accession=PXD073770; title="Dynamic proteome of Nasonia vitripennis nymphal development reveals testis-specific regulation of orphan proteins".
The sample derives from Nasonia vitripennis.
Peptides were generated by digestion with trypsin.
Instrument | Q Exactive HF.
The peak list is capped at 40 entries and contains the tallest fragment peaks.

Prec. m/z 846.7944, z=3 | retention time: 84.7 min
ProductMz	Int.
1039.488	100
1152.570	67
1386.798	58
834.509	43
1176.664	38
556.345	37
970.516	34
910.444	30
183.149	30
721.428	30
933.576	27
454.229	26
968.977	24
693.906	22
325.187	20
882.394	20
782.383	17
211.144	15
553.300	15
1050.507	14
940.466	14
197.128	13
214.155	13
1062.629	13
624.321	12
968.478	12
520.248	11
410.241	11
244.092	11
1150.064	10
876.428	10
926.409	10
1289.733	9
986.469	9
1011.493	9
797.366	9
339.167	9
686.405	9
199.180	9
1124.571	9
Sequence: ILEHMSAQEIPINEVIFNSLIK
Match confidence: confident
Chemical formula: C115H188N28O34S | Bonds covered: 11 of 21 | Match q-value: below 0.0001 | Residues the ladder does not order: I1-M5, S6-A7, F17-K22
Peak annotations: 721.428 y6 | 834.509 y7 | 933.576 y8 | 1062.629 y9 | 1176.664 y10 | 1289.733 y11 | 1386.798 y12 | 693.906 y12^2 | 624.321 b5 | 782.383 b7 | 910.444 b8 | 1039.488 b9 | 520.248 b9^2 | 1152.570 b10 | 556.345 y5-H2O | 199.180 a2 | 1011.493 a9 | 1124.571 a10 | 183.149 int. IP-CO | 211.144 int. IP | 244.092 int. NE | 325.187 int. PIN | 454.229 int. PINE | 553.300 int. PINEV